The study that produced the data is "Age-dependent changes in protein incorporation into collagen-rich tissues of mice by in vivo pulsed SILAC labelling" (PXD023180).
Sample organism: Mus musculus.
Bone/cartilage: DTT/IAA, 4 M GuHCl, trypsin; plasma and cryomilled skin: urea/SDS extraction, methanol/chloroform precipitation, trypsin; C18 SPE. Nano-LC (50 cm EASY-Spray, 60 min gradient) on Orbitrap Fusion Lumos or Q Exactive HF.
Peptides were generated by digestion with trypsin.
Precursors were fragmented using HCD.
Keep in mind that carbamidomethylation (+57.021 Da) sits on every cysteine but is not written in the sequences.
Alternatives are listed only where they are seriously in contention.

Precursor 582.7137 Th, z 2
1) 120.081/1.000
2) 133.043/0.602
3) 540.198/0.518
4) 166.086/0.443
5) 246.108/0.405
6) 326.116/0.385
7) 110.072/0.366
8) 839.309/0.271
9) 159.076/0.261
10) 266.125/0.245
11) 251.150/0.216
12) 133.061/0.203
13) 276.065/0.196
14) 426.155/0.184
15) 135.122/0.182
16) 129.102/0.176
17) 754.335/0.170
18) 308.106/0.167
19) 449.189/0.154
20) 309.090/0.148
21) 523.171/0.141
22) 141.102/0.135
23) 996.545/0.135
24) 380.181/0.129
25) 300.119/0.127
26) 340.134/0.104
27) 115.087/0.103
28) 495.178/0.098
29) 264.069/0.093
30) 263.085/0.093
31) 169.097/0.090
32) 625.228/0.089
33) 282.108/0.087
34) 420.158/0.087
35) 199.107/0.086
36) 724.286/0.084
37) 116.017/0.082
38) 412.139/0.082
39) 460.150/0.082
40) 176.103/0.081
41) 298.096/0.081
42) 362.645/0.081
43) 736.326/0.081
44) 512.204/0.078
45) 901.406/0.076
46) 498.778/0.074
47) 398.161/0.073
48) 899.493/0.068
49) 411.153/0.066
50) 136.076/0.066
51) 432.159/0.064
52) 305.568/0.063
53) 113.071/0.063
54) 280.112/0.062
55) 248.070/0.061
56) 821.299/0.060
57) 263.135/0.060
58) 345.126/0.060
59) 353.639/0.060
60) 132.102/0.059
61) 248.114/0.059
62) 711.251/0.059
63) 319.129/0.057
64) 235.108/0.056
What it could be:
* AGHCNPSDCF | 0.99
Elemental formula: C46H65N15O17S2
Calculated mass: 1163.4124 Da
Precursor error: +0.4 ppm
Intensity explained: 59%
Cleavages seen: 7 of 9
From protein: Collagen alpha-1(XVI) chain (Col16a1, Q8BLX7)
Protein positions: 1551-1560
Species: Mus musculus
Observed mass: 1163.413 Da
Fragment ions: 166.086 (y1), 326.116 (y2), 625.228 (y5), 266.125 (b3), 426.155 (b4), 540.198 (b5), 319.129 (b6²⁺), 724.286 (b7), 362.645 (b7²⁺), 839.309 (b8), 420.158 (b8²⁺), 308.106 (y2-H2O), 248.114 (b3-H2O), 523.171 (b5-NH3), 353.639 (b7-H2O²⁺), 821.299 (b8-H2O), 411.153 (b8-H2O²⁺), 398.161 (a4), 512.204 (a5), 248.070 (internal-DC-CO), 276.065 (internal-DC), 282.108 (internal-PSD-H2O), 298.096 (internal-HC), 300.119 (internal-PSD), 412.139 (internal-HCN), 460.150 (internal-PSDC), 110.072 (immonium H), 120.081 (immonium F), 133.043 (immonium C(cam))